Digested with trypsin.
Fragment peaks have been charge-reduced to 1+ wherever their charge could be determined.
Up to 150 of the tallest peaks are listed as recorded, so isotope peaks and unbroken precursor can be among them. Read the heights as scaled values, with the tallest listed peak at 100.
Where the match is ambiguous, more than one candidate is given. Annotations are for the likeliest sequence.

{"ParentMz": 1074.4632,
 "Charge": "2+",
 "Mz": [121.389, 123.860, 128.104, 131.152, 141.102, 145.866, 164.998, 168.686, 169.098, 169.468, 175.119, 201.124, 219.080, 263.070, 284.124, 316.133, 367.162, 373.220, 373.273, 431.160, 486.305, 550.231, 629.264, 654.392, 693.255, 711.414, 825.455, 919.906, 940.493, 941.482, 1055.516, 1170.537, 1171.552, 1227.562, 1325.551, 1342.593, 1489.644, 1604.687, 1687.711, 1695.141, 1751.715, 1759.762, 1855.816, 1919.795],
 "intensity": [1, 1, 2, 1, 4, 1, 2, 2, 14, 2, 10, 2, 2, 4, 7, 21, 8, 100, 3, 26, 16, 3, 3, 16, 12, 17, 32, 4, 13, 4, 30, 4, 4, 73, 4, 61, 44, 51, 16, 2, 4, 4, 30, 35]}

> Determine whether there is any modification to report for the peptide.
Yes, it carries oxidation on M5.

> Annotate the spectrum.
int(PA-CO) = 141.102; int(PA) = 169.098; y1 = 175.119; a2 = 201.124; int(AM[Oxidation]) = 219.080; int(M[Oxidation]D) = 263.070; int(DPA) = 284.124; int(PAM[Oxidation]) = 316.133; y3 = 373.220; int(DPAM[Oxidation]) = 431.160; y4 = 486.305; y6 = 654.392; int(PAM[Oxidation]DFD) = 693.255; y7 = 711.414; y8 = 825.455; y9 = 940.493; y10 = 1055.516; y11 = 1170.537; y12 = 1227.562; y13-NH3 = 1325.551; y13 = 1342.593; y14 = 1489.644; y15 = 1604.687; y16-CH4SO = 1687.711; y16 = 1751.715; y18-CH4SO = 1855.816; y18 = 1919.795

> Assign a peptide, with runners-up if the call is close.
IDPAM[Oxidation]DFDGDDDNGPALPTR - 99%

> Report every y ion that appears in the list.
y1, y3, y4, y6, y7, y8, y9, y10, y11, y12, y13, y14, y15, y16 and y18.

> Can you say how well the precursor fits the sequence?
The m/z calculates to 1074.4629, so the error is +0.2 ppm.